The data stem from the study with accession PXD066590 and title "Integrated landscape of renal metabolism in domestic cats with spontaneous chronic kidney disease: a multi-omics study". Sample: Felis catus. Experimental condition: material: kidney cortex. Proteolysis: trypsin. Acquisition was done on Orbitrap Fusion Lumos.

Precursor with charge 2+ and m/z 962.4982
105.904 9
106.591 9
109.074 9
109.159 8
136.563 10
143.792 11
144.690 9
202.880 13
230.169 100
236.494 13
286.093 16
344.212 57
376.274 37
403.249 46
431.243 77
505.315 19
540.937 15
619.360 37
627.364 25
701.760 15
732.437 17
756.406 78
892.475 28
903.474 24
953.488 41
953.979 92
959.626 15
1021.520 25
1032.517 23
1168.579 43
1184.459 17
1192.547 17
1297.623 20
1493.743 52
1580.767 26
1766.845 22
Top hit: (+229.16)-NSPVEFEC(+57.02)INEK(+229.16)
Confidence: 99%
Chemical formula: C78[13C]8H136N18[15N]2O27S
Calculated mass: 1922.9814 Da
Bonds covered: 10 of 11
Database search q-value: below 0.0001
Protein match: C2 domain-containing protein (CPNE3, A0ABI7XRD3)
Protein positions: 242-253
Taxon: Felis catus
Order not fixed by the main ion series: P3-V4
Fragment matches: 230.169 is whole tag, 953.979 is precursor-NH3++, 756.406 is b5+, 431.243 is b2+, 344.212 is b1+, 1493.743 is y10+, 403.249 is a2+, 1168.579 is y7+, 953.488 is precursor-H2O++, 376.274 is y1+, 619.360 is y3+, 892.475 is y5+, 1580.767 is y11+, 1021.520 is y6+, 627.364 is b4+, 903.474 is b6+, 1032.517 is b7+, 1297.623 is y8+, 505.315 is y2+, 732.437 is y4+, 1192.547 is b8+